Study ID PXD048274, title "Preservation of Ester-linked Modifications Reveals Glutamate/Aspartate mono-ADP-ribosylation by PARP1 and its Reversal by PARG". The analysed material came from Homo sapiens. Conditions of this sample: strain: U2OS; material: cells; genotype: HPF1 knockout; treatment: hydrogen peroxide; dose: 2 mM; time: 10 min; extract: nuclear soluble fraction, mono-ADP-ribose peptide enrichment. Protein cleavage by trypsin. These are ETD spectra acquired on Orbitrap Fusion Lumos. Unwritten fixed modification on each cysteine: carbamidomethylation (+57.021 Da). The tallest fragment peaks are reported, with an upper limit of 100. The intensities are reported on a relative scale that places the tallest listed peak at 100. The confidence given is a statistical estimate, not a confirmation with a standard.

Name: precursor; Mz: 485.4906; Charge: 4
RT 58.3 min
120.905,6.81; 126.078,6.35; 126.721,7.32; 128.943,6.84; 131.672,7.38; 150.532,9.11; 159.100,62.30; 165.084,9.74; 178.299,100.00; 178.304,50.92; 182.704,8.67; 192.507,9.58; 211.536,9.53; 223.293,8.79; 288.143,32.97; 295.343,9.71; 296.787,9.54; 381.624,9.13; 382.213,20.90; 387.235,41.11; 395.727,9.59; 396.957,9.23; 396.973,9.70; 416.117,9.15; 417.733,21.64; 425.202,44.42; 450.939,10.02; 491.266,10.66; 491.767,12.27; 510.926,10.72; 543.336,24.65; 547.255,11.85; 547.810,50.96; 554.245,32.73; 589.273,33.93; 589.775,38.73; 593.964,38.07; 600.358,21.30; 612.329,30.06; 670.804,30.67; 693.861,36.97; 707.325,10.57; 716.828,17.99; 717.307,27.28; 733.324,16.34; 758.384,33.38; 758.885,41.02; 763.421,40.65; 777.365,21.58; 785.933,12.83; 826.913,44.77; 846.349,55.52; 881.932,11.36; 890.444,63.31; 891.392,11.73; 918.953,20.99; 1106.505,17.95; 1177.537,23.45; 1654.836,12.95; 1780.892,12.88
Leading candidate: SGKPRGYAFIEYEHER (0.99)
Modifications: none | Chemical formula: C87H127N25O26 | Theoretical neutral mass: 1937.9384 Da | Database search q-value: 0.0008 | Source protein: U1 small nuclear ribonucleoprotein 70 kDa (SNRNP70, P08621) | Protein positions: 140-155 | Taxon: Homo sapiens
Matched peaks: 733.324 = y5; 159.100 = z1; 288.143 = z2; 425.202 = z3; 554.245 = z4; 717.307 = z5; 846.349 = z6; 1106.505 = z8; 1177.537 = z9; 589.273 = z9++; 670.804 = z10++; 777.365 = z12++; 387.235 = c4; 543.336 = c5; 600.358 = c6; 763.421 = c7; 382.213 = c7++; 417.733 = c8++; 491.266 = c9++; 547.810 = c10++; 612.329 = c11++; 693.861 = c12++; 758.384 = c13++; 826.913 = c14++; 491.767 = c9++ iso1; 589.775 = z9++ iso1; 758.885 = c13++ iso1